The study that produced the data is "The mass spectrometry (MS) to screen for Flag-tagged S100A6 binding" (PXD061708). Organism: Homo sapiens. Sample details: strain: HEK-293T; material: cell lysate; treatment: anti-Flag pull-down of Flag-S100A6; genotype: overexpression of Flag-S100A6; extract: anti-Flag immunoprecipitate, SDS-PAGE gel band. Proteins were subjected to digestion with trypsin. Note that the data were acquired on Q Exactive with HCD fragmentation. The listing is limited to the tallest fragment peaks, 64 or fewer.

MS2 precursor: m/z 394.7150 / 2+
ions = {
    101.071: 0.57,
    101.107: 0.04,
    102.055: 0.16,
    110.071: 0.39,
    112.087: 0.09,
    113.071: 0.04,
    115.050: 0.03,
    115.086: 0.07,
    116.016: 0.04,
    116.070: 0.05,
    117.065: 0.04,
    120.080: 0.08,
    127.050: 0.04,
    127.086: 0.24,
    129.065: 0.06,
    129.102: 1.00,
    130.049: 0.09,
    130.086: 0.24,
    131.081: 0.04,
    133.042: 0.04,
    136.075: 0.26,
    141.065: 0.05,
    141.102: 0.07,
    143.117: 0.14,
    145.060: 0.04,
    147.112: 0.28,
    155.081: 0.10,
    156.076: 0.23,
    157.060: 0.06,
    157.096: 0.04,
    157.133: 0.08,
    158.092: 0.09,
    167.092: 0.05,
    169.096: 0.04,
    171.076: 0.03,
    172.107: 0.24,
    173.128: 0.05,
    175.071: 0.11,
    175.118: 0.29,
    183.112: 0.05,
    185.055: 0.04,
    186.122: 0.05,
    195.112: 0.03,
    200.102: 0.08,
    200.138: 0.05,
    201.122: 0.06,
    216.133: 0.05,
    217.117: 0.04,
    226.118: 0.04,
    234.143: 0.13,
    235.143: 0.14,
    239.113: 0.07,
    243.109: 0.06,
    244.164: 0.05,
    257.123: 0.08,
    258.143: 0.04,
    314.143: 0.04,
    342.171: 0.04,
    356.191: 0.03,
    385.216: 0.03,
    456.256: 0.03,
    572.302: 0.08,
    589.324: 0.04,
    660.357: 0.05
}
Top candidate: [Carbamidomethyl]-AAQNISK
P(correct): 85%
Could also be: -
PTMs: carbamidomethylation on the N-terminus | Theoretical neutral mass: 787.4188 Da | Error: -4.3 ppm | Share of listed intensity explained: 42% | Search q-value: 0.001 | Source protein: Prohibitin-2 (PHB2, Q99623) | Residues: 256-262 | Neutral mass: 787.415 Da
Assigned peaks:
a(1)	101.071
imm K	101.107
b(1)	129.065
y(1)-H2O	129.102
y(1)-NH3	130.086
y(1)	147.112
a(2)	172.107
b(2)	200.102
y(2)-H2O	216.133
y(2)-NH3	217.117
y(2)	234.143
internal AQN	314.143
internal QNI	356.191
y(5)-NH3	572.302
y(5)	589.324
y(6)	660.357